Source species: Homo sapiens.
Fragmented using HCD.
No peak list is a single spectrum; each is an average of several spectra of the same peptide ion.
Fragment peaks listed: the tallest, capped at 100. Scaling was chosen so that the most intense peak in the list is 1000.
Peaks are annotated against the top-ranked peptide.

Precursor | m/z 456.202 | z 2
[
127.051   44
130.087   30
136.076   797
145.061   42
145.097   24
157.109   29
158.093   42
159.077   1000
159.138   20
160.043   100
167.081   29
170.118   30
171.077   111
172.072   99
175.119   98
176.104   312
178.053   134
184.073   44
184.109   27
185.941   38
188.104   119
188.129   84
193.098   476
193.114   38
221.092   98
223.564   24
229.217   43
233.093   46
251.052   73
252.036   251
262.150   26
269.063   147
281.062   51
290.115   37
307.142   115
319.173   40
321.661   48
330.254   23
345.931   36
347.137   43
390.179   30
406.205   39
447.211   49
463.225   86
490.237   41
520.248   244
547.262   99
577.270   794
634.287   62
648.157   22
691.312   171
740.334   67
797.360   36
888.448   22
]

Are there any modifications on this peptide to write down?
No, none.

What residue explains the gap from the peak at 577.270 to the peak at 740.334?
A gap of 163.064 fits tyrosine (Y), residue mass 163.063.

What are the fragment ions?
136.08	immonium Y
157.11	y1-H2O
158.09	y1-NH3
172.07	b3
175.12	y1
262.15	y2
319.17	y3
390.18	y9-H2O 2+
406.21	y4
463.23	y5
520.25	y6
577.27	y7
740.33	y8
797.36	y9

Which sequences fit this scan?
GGGYGGGSGSR
Estimated confidence: 0.99
Could also be: none